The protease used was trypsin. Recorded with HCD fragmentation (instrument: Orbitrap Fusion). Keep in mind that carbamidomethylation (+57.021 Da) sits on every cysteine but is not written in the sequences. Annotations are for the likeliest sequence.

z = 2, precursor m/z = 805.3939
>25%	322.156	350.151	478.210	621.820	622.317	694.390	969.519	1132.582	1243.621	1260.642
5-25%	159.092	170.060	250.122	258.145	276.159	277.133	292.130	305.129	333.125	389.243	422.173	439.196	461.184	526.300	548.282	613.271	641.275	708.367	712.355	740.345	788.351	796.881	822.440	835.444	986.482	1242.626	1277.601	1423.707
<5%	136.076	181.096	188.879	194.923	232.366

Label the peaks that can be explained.
276.159,y2 +EK
389.243,y3 +L
526.300,y4 +H
694.390,y6 +PA
969.519,y8 +FQ
1132.582,y9 +Y
1260.642,y10 +Q
1423.707,y11 +Y
712.355,y11 2+
350.151,b2 +WY
478.210,b3 +Q
641.275,b4 +Y
258.145,y2-H2O
1242.626,y10-H2O
1243.621,y10-NH3
621.820,y10-H2O 2+
622.317,y10-NH3 2+
461.184,b3-NH3
322.156,a2
796.881,p-NH3 2+
292.130,internal YQ
439.196,internal QYF
548.282,internal PAHLE
136.076,immonium Y
159.092,immonium W

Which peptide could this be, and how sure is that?
WYQYFQPAHLEK (99%)

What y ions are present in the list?
y2, y3, y4, y6, y8, y9, y10 and y11.

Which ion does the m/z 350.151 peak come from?
m/z 350.151: b2, the first 2 residues (WY), charge 1+.